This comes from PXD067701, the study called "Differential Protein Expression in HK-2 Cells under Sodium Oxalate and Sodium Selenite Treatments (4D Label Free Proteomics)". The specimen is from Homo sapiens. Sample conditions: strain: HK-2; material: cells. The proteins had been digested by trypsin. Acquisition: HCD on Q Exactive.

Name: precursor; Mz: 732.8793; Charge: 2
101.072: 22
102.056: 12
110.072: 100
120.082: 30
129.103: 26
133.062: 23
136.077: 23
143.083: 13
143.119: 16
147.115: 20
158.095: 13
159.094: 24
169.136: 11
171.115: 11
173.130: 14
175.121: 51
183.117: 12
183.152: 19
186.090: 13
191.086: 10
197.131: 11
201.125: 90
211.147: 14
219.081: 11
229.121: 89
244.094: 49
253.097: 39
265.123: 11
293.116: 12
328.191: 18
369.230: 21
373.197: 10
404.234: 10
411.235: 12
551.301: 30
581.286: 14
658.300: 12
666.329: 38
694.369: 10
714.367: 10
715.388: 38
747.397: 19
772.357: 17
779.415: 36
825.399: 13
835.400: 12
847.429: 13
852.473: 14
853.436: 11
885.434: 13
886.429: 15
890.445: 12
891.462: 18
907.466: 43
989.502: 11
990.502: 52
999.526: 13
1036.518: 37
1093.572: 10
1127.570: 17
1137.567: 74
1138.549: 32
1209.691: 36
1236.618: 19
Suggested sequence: DIVTEQIDFSAAR
ID confidence: 99%
Competing matches: n/a
Chemical formula: C63H101N17O23
Mass error: +12.6 ppm
Explained intensity: 39%
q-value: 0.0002
Protein: PALM2-AKAP2 fusion protein (PALM2AKAP2, Q9Y2D5)
Residues: 546-558
Protein's organism: Homo sapiens
Termini: one end was not made by the enzyme
Order taken from the database: D1-I2, S10-A12
Matched peaks:
| m/z | ion |
|---|---|
| 201.13 | a(2) |
| 229.12 | b(2) |
| 1137.57 | y(10) |
| 175.12 | y(1) |
| 907.47 | y(8) |
| 666.33 | y(6) |
| 1036.52 | y(9) |
| 779.42 | y(7) |
| 551.30 | y(5) |
| 120.08 | imm(F) |
| 101.07 | imm(Q) |
| 328.19 | b(3) |
| 158.10 | y(1)-NH3 |
| 890.45 | y(8)-NH3 |
| 102.06 | imm(E) |
| 404.23 | y(4) |